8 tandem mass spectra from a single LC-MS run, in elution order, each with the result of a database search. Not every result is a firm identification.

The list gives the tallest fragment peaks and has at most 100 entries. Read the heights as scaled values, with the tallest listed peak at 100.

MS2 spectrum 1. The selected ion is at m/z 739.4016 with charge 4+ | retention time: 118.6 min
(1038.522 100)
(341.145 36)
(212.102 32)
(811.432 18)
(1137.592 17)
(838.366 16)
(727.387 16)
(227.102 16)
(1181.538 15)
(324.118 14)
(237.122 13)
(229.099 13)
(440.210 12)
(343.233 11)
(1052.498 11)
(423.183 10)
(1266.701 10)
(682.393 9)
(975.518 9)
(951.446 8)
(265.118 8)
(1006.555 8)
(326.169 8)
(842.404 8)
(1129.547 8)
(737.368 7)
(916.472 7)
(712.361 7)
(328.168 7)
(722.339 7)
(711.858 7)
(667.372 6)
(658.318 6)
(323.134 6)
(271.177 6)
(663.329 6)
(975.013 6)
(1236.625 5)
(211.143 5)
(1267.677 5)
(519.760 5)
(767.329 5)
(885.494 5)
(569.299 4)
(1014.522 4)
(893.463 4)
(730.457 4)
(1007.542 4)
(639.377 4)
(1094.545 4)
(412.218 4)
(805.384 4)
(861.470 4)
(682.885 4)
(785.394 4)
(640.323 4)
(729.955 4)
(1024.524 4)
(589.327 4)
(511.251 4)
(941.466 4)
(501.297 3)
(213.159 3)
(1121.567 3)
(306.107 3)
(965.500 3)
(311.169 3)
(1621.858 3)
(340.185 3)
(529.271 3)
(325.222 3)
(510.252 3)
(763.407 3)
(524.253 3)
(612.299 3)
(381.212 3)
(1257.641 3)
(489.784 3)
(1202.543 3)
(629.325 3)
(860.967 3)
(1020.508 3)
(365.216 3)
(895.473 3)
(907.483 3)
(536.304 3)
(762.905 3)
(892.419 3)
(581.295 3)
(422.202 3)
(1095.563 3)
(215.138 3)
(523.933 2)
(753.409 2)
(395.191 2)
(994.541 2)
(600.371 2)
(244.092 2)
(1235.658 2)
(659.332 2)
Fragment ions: 343.233 is y3 | 501.297 is y5 | 600.371 is y6 | 885.494 is y9 | 1014.522 is y10 | 1129.547 is y11 | 1257.641 is y12 | 629.325 is y12^2+ | 727.387 is y14^2+ | 762.905 is y15^2+ | 1621.858 is y16 | 811.432 is y16^2+ | 860.967 is y17^2+ | 975.013 is y19^2+ | 211.143 is b2 | 340.185 is b3 | 536.304 is b5 | 907.483 is b8 | 1006.555 is b9 | 325.222 is y3-H2O | 1137.592 is y22-NH3^2+ | 381.212 is b7-NH3^2+ | 763.407 is y15^2+ isotope | 861.470 is y17^2+ isotope | 975.518 is y19^2+ isotope
First choice: IPEPVKNQ[Deamidated]VPMVPAPVKDEGPMVSAPVK
Estimated probability: 45%
Other possibilities: IPEPVKN[Deamidated]QVPMVPAPVKDEGPMVSAPVK (prob. 45%)
Too few site-determining ions to place the modification firmly.

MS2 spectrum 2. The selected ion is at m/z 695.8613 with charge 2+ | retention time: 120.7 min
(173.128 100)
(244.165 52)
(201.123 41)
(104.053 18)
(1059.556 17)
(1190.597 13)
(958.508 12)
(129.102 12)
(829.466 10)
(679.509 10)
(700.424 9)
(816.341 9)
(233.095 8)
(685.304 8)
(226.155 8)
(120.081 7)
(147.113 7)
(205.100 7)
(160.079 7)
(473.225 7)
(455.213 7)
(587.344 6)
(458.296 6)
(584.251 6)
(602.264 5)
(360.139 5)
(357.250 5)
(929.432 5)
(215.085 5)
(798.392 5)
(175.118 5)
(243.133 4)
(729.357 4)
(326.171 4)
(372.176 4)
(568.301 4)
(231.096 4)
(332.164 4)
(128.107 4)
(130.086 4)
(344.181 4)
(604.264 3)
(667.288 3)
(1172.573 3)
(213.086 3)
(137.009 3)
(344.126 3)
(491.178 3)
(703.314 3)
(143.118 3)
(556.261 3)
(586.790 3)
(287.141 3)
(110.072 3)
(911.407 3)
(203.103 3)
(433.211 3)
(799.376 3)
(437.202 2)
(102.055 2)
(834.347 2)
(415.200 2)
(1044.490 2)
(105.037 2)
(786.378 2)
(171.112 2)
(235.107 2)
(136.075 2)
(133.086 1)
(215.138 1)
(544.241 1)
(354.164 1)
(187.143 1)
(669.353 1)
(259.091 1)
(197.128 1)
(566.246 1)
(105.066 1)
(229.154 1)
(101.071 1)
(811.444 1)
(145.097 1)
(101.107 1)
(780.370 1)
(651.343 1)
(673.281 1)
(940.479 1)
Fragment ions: 147.113 is y1 | 244.165 is y2 | 357.250 is y3 | 458.296 is y4 | 587.344 is y5 | 700.424 is y6 | 829.466 is y7 | 958.508 is y8 | 1059.556 is y9 | 1190.597 is y10 | 201.123 is b2 | 332.164 is b3 | 433.211 is b4 | 129.102 is y1-H2O | 130.086 is y1-NH3 | 226.155 is y2-H2O | 586.790 is y10-H2O^2+ | 415.200 is b4-H2O | 544.241 is b5-H2O | 673.281 is b6-H2O | 173.128 is a2 | 187.143 is int TI-CO | 197.128 is int TI-H2O | 203.103 is int TE-CO | 205.100 is int MT-CO | 213.086 is int TE-H2O | 215.085 is int MT-H2O | 215.138 is int TI | 231.096 is int TE | 233.095 is int MT | 243.133 is int Q[Deamidated]L | 259.091 is int EQ[Deamidated] | 326.171 is int LET-H2O | 344.181 is int LET | 354.164 is int EQ[Deamidated]L-H2O | 360.139 is int TEQ[Deamidated] | 372.176 is int EQ[Deamidated]L | 473.225 is int TEQ[Deamidated]L | 491.178 is int MTEQ[Deamidated] | 101.107 is immonium K | 102.055 is immonium E | 104.053 is immonium M
First choice: SIMTEQ[Deamidated]LETIPK
Estimated probability: 99%
Modifications: deamidation on Q6
Precursor error: +1.4 ppm
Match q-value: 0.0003
Order taken from the database: S1-I2

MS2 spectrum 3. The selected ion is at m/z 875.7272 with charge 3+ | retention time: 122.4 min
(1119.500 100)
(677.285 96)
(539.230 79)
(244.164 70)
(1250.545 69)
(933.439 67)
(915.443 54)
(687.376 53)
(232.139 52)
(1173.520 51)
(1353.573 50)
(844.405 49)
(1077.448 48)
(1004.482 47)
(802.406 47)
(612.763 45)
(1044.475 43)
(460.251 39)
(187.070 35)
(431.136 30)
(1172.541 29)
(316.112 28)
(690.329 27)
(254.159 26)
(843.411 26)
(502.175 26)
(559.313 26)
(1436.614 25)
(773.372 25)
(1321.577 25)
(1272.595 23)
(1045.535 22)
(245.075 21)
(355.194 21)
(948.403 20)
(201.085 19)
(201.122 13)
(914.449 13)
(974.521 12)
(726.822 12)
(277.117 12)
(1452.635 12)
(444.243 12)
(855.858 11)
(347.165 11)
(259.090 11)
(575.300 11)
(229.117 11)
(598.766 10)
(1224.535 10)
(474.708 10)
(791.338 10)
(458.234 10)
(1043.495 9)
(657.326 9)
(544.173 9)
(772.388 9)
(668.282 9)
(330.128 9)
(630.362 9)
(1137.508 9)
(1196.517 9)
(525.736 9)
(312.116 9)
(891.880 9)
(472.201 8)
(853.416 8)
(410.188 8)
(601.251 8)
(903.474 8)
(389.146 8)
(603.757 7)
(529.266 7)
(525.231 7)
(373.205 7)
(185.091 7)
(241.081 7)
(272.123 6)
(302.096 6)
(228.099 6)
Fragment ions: 244.164 is y2 | 373.205 is y3 | 444.243 is y4 | 773.372 is y7 | 844.405 is y8 | 915.443 is y9 | 1044.475 is y10 | 1173.520 is y11 | 1272.595 is y12 | 254.159 is b2 | 575.300 is b5 | 690.329 is b6 | 410.188 is b7^2+ | 948.403 is b8 | 474.708 is b8^2+ | 1077.448 is b9 | 539.230 is b9^2+ | 1224.535 is b10 | 612.763 is b10^2+ | 1353.573 is b11 | 677.285 is b11^2+ | 1452.635 is b12 | 726.822 is b12^2+ | 791.338 is b13^2+ | 855.858 is b14^2+ | 355.194 is y3-H2O | 603.757 is b10-H2O^2+ | 668.282 is b11-H2O^2+ | 185.091 is int PS | 201.085 is int EA | 201.122 is int EV-CO | 229.117 is int EV | 241.081 is int EE-H2O | 245.075 is int DE | 259.090 is int EE | 272.123 is int EAA | 277.117 is int EF | 312.116 is int EEA-H2O | 330.128 is int EEA
First choice: RPSPHDEEEFEVEEAAEAQ[Deamidated]AEPK
Estimated probability: 85%
Other possibilities: RPSPHDEEEFEVEEAAEAQAEPK at M+1 (prob. 10%)
Deamidation and a 13C precursor both add about 1 Da.
Modifications: deamidation on Q19
Precursor error: +3.2 ppm
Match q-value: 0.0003
Order taken from the database: R1-P2, S3-H5, E17-Q19, P22-K23

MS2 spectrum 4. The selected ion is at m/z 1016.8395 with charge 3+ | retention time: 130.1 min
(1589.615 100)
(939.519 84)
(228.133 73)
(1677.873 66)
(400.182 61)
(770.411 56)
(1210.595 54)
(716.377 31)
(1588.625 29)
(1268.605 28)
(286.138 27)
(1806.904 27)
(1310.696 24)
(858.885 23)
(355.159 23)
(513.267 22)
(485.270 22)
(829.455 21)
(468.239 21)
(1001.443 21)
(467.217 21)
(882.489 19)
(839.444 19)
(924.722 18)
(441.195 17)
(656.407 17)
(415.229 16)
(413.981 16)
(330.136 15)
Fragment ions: 656.407 is y7 | 882.489 is y9 | 939.519 is y10 | 1677.873 is y17 | 839.444 is y17^2+ | 1806.904 is y18 | 286.138 is b3 | 400.182 is b4 | 513.267 is b5 | 485.270 is a5 | 228.133 is int GGL
First choice: GDINIEGPSMNIEGPELNVEGPEGGLKGPK at M+1
Estimated probability: 80%
Other possibilities: GDINIEGPSMN[Deamidated]IEGPELNVEGPEGGLKGPK (prob. 5%)
Deamidation and a 13C precursor both add about 1 Da.

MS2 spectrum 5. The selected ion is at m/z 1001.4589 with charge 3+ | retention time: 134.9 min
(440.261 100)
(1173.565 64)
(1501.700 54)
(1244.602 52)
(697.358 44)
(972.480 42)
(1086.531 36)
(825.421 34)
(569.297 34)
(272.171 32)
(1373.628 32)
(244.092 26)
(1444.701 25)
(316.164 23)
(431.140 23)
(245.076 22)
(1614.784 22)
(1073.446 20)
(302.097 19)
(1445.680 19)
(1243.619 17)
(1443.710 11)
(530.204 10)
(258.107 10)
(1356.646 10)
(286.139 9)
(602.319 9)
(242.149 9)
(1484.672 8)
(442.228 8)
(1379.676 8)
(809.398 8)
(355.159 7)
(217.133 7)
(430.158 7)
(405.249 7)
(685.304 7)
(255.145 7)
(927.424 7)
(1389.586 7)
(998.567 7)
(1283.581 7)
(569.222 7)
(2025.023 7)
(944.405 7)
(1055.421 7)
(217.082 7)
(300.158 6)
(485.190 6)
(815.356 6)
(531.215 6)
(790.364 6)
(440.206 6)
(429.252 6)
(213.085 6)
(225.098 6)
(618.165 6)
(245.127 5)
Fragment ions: 272.171 is y2 | 440.261 is y4 | 569.297 is y5 | 697.358 is y6 | 825.421 is y7 | 972.480 is y8 | 1086.531 is y9 | 1173.565 is y10 | 1244.602 is y11 | 1373.628 is y12 | 1444.701 is y13 | 1501.700 is y14 | 1614.784 is y15 | 245.076 is b2 | 302.097 is b3 | 431.140 is b4 | 530.204 is b5 | 255.145 is y2-NH3 | 1484.672 is y14-NH3 | 569.222 is b6-H2O | 1055.421 is b10-H2O | 217.082 is a2 | 217.133 is int PF-CO | 242.149 is int ALG | 245.127 is int PF | 258.107 is int QE | 286.139 is int GEV | 316.164 is int PFA | 355.159 is int QEP | 429.252 is int PFAL | 485.190 is int EEEP
First choice: DQ[Deamidated]GEVGVEEEPFALGAEASNFQQEPAPR
Estimated probability: 95%
Modifications: deamidation on Q2
Precursor error: -1.0 ppm
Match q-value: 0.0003
Order taken from the database: D1-Q2, G6-A13, P25-A26, P27-R28

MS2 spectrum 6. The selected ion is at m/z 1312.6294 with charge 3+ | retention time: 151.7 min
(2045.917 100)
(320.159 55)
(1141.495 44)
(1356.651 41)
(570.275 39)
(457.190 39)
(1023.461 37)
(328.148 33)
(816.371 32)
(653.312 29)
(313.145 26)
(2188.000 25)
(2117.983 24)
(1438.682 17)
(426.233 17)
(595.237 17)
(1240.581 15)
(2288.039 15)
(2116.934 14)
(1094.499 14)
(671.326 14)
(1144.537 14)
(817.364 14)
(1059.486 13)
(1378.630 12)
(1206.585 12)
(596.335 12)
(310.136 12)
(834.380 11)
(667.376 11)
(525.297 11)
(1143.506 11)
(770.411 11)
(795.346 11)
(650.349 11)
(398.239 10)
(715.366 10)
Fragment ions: 595.237 is y5 | 795.346 is y7 | 1141.495 is y11 | 1240.581 is y12 | 2045.917 is y19 | 1023.461 is y19^2+ | 2116.934 is y20 | 2188.000 is y21 | 1094.499 is y21^2+ | 1356.651 is y26^2+ | 320.159 is b3 | 1206.585 is b11-H2O | 310.136 is int PET-H2O | 328.148 is int PET | 398.239 is int NIVA | 426.233 is int PTNI | 457.190 is int PETE | 525.297 is int PTNIV | 570.275 is int PETEL | 596.335 is int PTNIVA
First choice: VYGAPETELTYPTNIVAAPLAEEEHVSSATSITECDK
Estimated probability: 90%
Modifications: none
Precursor error: -0.2 ppm
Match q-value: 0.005
Order taken from the database: V1-G3, A4-Y11, P12-V16, P19-H25, S27-T30, S31-I32, T33-K37

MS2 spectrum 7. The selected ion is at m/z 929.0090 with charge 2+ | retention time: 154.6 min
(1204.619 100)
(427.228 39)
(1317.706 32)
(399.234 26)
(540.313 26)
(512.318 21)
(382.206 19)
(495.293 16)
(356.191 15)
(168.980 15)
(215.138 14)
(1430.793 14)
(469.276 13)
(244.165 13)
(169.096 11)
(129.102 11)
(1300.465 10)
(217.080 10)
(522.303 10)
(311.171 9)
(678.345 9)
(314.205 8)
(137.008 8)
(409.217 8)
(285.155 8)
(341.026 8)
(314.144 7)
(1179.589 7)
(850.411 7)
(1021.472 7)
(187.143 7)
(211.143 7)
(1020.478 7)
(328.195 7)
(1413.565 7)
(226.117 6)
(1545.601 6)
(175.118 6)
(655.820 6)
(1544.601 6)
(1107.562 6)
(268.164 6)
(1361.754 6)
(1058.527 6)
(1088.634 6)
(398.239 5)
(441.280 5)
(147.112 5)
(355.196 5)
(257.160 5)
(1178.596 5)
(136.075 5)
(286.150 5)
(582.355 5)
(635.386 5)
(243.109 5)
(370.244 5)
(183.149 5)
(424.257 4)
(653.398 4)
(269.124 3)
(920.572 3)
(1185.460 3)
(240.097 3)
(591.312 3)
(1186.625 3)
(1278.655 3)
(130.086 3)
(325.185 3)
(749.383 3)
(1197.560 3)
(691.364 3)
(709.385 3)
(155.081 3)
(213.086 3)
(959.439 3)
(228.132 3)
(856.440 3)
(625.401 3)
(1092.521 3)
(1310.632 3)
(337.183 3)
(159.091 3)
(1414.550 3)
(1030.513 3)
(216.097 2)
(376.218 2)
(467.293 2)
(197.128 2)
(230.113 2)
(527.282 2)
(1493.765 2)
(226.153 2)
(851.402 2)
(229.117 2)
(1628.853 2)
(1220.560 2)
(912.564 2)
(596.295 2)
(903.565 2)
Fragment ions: 147.112 is y1 | 591.312 is y5 | 678.345 is y6 | 749.383 is y7 | 1107.562 is y11 | 1204.619 is y12 | 1317.706 is y13 | 1430.793 is y14 | 314.144 is b5 | 427.228 is b6 | 540.313 is b7 | 653.398 is b8 | 129.102 is y1-H2O | 130.086 is y1-NH3 | 1186.625 is y12-H2O | 409.217 is b6-H2O | 522.303 is b7-H2O | 635.386 is b8-H2O | 1361.754 is b16-H2O | 286.150 is a5 | 399.234 is a6 | 512.318 is a7 | 625.401 is a8 | 228.132 is int GGL | 243.109 is int AGGG | 268.164 is int LPG | 285.155 is int GGGL | 355.196 is int LPGS | 527.282 is int PGSLTA
First choice: AAGGGLILPGSLTASLECVK
Estimated probability: 90%
Modifications: none
Precursor error: -2.3 ppm
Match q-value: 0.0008
Protein match: APC membrane recruitment protein 2 (AMER2, F7HQM9)
Order taken from the database: A1-G5, G10-T13, L16-V19

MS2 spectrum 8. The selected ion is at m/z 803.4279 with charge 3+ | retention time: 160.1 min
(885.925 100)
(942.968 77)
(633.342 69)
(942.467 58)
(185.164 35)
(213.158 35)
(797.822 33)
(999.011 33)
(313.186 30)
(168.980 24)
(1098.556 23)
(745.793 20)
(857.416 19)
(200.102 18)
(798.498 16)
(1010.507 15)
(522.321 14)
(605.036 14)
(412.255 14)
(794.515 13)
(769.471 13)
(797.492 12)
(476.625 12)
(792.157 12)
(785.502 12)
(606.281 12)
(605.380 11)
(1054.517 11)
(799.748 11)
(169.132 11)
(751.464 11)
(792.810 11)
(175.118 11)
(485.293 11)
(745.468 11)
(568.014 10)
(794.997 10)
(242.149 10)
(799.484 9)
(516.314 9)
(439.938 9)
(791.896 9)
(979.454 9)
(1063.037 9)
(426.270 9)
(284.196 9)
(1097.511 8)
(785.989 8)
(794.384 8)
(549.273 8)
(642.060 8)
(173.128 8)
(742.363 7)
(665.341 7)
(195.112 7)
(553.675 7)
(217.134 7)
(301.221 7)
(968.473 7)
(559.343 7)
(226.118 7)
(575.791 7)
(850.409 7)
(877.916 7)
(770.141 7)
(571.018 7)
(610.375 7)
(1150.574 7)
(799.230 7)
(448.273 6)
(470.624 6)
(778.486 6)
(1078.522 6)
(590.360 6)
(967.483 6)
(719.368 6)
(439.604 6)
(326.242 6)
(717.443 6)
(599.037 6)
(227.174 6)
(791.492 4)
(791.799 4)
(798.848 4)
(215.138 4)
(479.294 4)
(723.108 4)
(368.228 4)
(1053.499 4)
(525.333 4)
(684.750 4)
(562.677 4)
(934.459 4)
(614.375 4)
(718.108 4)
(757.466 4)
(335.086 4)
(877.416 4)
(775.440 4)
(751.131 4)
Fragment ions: 175.118 is y1 | 549.273 is y4 | 1010.507 is y8 | 633.342 is y10^2+ | 742.363 is y12^2+ | 791.896 is y13^2+ | 857.416 is y14^2+ | 885.925 is y15^2+ | 942.467 is y16^2+ | 999.011 is y17^2+ | 1063.037 is y18^2+ | 1098.556 is y19^2+ | 213.158 is b2 | 284.196 is b3 | 412.255 is b4 | 525.333 is b5 | 877.416 is y15-NH3^2+ | 1054.517 is y18-NH3^2+ | 185.164 is a2 | 313.186 is int LAQ | 426.270 is int LAQL | 877.916 is y15-NH3^2+ isotope | 942.968 is y16^2+ isotope
First choice: VLAQLLGMVCDVRPQVHPNYR
Estimated probability: 99%
Modifications: none
Precursor error: +0.1 ppm
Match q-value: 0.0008
Protein match: V-type proton ATPase subunit G 2 (ATP6V1G2, Q5TM18)
Order taken from the database: V1-L2, C10-D11, V12-R13, P14-H17, P18-Y20

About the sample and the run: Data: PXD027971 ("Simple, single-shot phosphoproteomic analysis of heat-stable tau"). The study covers Macaca mulatta and Rattus norvegicus. Sample details: material: dorsolateral prefrontal cortex; time: 15.5 years of age; age group: young; extract: heat-stable fraction, total lysate (unenriched). The protease used was trypsin. Spectrometer: Q Exactive.